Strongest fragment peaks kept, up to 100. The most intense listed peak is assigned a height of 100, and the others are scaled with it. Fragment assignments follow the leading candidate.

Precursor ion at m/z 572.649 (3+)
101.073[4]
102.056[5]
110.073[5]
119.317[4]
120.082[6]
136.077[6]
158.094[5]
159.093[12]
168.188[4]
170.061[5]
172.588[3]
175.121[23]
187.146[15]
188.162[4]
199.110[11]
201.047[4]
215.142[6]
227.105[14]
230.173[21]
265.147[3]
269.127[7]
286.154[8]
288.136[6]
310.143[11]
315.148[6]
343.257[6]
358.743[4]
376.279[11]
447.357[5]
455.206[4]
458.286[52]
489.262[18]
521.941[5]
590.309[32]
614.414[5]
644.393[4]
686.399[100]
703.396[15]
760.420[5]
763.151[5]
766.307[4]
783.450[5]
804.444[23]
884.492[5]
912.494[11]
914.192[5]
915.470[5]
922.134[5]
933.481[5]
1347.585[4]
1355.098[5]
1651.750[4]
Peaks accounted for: 175.121: y1, 489.262: y3, 590.309: y4, 703.396: y5, 804.444: y6, 933.481: y7, 343.257: b1, 458.286: b2, 686.399: b4, 783.450: b5, 912.494: b6, 158.094: y1-NH3, 286.154: y2-NH3, 915.470: y7-H2O, 187.146: int(TI-CO), 199.110: int(PE-CO), 215.142: int(TI), 227.105: int(PE), 288.136: int(TW), 315.148: int(WQ), 101.073: imm Q, 102.056: imm E, 159.093: imm W, 230.173: whole tag
Ranking: {"(+229.16)-LDIDPETITWQR": "99%"}
PTMs: a TMT 6/10/11-plex tag on the N-terminus
Elemental formula: C74[13C]4H123N18[15N]O24
Explained intensity: 75%
Bond coverage: 9 of 11
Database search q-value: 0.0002
Protein: C-1-tetrahydrofolate synthase, cytoplasmic (Mthfd1, Q922D8)
Protein positions: 521-532
Neutral mass: 1714.925 Da

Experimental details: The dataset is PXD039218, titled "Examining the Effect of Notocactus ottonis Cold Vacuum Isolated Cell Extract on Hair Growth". Recorded for this sample: organism: Mus musculus; material: skin; treatment: vehicle (propylene glycol, ethanol, water); time: 1 week; fraction: 4. The protease used was trypsin. Instrument: Q Exactive (fragmentation by HCD).